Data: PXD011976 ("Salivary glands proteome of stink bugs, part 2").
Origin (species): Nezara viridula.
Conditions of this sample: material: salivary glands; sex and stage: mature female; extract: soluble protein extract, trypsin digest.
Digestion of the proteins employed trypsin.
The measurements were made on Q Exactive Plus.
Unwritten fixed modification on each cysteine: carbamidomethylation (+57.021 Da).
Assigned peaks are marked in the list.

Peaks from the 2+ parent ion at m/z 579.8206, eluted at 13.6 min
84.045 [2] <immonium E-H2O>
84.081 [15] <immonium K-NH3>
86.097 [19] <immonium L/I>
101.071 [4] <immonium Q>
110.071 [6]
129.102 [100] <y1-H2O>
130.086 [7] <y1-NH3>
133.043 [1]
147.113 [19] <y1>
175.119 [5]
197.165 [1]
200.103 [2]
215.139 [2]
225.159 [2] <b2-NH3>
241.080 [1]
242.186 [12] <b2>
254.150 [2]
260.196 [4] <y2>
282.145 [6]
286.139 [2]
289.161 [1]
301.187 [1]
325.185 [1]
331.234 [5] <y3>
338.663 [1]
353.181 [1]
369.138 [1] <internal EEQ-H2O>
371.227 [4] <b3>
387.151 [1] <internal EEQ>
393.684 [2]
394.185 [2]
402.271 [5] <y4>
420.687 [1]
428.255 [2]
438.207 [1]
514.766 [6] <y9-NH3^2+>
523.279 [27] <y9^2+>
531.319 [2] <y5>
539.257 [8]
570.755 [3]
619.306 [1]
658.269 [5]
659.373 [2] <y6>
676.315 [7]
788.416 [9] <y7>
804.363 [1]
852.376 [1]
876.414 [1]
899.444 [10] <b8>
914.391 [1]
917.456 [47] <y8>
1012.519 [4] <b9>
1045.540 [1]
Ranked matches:
1) LKEEQEAALK: 0.99
Calculated monoisotopic mass: 1157.6292 Da | Explained intensity: 80% | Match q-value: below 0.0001 | Organism: Nezara viridula | Order taken from the database: none